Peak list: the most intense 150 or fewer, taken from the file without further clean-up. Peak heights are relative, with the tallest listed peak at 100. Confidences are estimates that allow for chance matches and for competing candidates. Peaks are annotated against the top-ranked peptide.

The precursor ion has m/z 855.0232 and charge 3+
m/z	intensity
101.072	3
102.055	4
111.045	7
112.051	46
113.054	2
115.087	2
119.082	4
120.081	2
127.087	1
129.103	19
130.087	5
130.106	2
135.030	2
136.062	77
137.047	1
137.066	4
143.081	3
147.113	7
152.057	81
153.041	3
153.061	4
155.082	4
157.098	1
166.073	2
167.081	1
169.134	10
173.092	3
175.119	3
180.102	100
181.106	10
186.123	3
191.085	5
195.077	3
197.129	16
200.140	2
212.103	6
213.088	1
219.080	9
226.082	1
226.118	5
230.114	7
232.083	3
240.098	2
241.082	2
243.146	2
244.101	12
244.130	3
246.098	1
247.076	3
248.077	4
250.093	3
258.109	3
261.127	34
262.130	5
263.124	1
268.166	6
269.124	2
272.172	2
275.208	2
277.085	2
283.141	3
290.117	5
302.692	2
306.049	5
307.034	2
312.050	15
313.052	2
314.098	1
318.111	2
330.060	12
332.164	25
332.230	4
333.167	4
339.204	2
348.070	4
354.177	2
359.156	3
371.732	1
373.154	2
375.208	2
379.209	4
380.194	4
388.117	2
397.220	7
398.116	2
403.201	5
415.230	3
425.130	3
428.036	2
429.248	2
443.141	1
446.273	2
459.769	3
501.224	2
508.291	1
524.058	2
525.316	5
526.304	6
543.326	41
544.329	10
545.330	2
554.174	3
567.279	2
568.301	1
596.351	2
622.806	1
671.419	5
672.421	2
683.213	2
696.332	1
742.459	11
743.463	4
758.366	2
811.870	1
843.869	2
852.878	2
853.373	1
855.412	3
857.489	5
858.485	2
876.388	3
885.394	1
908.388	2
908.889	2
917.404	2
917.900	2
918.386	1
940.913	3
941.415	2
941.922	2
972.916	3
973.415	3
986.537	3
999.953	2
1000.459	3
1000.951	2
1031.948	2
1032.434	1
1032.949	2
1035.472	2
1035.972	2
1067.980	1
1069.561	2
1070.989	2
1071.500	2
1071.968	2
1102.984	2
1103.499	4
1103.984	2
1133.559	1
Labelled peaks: y1 at 147.113, y2 at 275.208, y3 at 332.230, y4 at 446.273, y5 at 543.326, y6 at 671.419, y7 at 742.459, y7^2 at 371.732, y8 at 857.489, y8^2 at 429.248, y9 at 986.537, y10 at 1133.559, y12^2 at 696.332, b2 at 261.127, b3 at 332.164, b4 at 403.201, y1-H2O at 129.103, y1-NH3 at 130.087, y5-NH3 at 526.304, y10-CH4SO at 1069.561, y11-H2O^2 at 622.806, y15-H3PO4^2 at 852.878, y16-H3PO4^2 at 917.404, y18-H3PO4^2 at 1031.948, y20-H3PO4^2 at 1102.984, b2-CH4SO at 197.129, b3-CH4SO at 268.166, b4-CH4SO at 339.204, a4 at 375.208, int(AAT-H2O) at 226.118, int(AAT) at 244.130, int(PNG) at 269.124, int(M(+15.99)AA) at 290.117, int(TQE) at 359.156, int(KPNG) at 397.220, imm Q at 101.072, imm E at 102.055, y1-H2O+i at 130.106, b2+i at 262.130, b3+i at 333.167, y5+i at 544.329, y5+2i at 545.330, y6+i at 672.421, y7+i at 743.463, y15-H3PO4^2+i at 853.373, y8+i at 858.485, y16-H3PO4^2+i at 917.900, y16-H3PO4^2+2i at 918.386, y18-H3PO4^2+i at 1032.434, y18-H3PO4^2+2i at 1032.949, y20-H3PO4^2+i at 1103.499, y20-H3PO4^2+2i at 1103.984
Peptide candidates:
1. LM(+15.99)AATQEES(+79.97)DEEM(+15.99)EDAKPNGKK [95%]
Formula: C99H164N27O46PS2
Calculated monoisotopic mass: 2562.0503 Da
Measured neutral mass: 2562.048 Da
Residues the ladder does not order: L1-M2, T5-D10

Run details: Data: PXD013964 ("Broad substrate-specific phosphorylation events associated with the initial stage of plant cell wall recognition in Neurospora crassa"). Sample species: Neurospora crassa. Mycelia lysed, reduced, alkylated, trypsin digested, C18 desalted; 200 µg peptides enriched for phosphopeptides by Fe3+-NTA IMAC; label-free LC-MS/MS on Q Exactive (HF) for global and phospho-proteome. Sample conditions: strain: FGSC 2489; genotype: wild type; medium: Vogel's salts, pre-grown on 2% sucrose; treatment: no carbon; time: 1 hour; extract: IMAC phosphopeptide enrichment.